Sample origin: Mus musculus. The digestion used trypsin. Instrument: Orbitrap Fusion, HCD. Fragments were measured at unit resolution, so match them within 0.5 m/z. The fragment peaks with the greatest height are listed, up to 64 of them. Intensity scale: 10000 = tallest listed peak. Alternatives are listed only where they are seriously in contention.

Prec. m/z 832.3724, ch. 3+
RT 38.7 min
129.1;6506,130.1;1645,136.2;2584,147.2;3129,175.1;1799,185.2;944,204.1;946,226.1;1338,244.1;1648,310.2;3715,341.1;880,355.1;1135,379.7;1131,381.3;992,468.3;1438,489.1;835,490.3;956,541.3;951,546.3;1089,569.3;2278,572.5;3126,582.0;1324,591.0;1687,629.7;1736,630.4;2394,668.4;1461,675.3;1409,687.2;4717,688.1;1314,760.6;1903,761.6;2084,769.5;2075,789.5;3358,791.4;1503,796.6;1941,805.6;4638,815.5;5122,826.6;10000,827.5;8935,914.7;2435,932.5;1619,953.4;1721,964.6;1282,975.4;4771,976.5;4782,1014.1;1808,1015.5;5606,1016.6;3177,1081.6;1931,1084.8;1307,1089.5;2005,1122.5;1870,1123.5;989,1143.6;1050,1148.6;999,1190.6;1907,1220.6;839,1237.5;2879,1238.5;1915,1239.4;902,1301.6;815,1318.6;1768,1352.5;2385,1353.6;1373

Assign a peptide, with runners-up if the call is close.
EREMENGEFDDKEAFVTSAYK - 99%

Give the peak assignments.
| m/z | ion |
|---|---|
| 129.1 | y1-H2O |
| 136.2 | imm. Y |
| 147.2 | y1 |
| 310.2 | y2 |
| 381.3 | y3 |
| 468.3 | y4 |
| 546.3 | b4 |
| 569.3 | y5 |
| 572.5 | y10²⁺ |
| 668.4 | y6 |
| 675.3 | b5 |
| 687.2 | y12²⁺ |
| 789.5 | b6 or y20³⁺ |
| 796.6 | b13-H2O²⁺ |
| 805.6 | b13²⁺ |
| 815.5 | y7 |
| 826.6 | precursor-H2O³⁺ |
| 914.7 | b15²⁺ |
| 975.4 | b8 |
| 1015.5 | y9 |
| 1016.6 | y9 13C |
| 1122.5 | b9 |
| 1123.5 | b9 13C |
| 1143.6 | y10 |
| 1237.5 | b10 |
| 1238.5 | b10 13C |
| 1352.5 | b11 |
| 1353.6 | b11 13C |

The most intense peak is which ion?
That peak, m/z 826.6, is precursor-H2O³⁺: the whole peptide after loss of water.

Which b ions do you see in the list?
b4, b5, b8, b9, b10, b11, b13 and b15.

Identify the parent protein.
Nuclear speckle splicing regulatory protein 1 (Nsrp1, Q5NCR9), residues 128 to 148.

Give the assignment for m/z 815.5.
m/z 815.5, ion y7, the last 7 residues (FVTSAYK), charge 1+.